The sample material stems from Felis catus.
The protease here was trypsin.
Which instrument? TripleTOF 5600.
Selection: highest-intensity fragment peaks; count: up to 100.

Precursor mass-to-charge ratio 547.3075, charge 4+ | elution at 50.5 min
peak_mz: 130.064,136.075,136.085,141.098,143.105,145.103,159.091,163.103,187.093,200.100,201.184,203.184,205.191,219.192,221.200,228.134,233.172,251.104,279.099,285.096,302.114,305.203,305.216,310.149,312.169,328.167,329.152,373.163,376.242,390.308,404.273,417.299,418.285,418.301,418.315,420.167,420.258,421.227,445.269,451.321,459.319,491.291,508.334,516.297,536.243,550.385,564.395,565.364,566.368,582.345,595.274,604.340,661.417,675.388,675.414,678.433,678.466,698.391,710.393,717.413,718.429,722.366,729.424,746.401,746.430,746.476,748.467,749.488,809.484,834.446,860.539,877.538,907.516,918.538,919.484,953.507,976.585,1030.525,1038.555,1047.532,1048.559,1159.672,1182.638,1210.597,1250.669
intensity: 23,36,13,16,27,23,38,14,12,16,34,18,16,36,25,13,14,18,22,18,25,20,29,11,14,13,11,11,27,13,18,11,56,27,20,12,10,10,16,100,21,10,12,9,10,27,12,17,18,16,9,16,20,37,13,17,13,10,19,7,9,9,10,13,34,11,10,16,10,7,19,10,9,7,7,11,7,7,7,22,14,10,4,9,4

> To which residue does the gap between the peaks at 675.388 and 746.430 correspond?
The residue mass of alanine (A) is 71.037, which matches the gap of 71.042.

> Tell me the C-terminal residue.
The residue is lysine (K).

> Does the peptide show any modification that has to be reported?
Yes, this peptide carries an iTRAQ 8-plex tag on the N-terminus and an iTRAQ 8-plex tag on K13.

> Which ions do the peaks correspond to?
immonium Y 136.075
immonium W 159.091
a1+ 390.308
b1+ 418.301
y1+ 451.321
y2+ 550.385
y3-NH3+ 661.417
b3+ 675.388
y3+ 678.433
b4+ 746.430
y4+ 749.488
y5+ 877.538
b6-NH3+ 1030.525
b6+ 1047.532
b7+ 1210.597

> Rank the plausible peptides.
1. (itraq8)-LQEAWDYVQAQVK(itraq8): 99%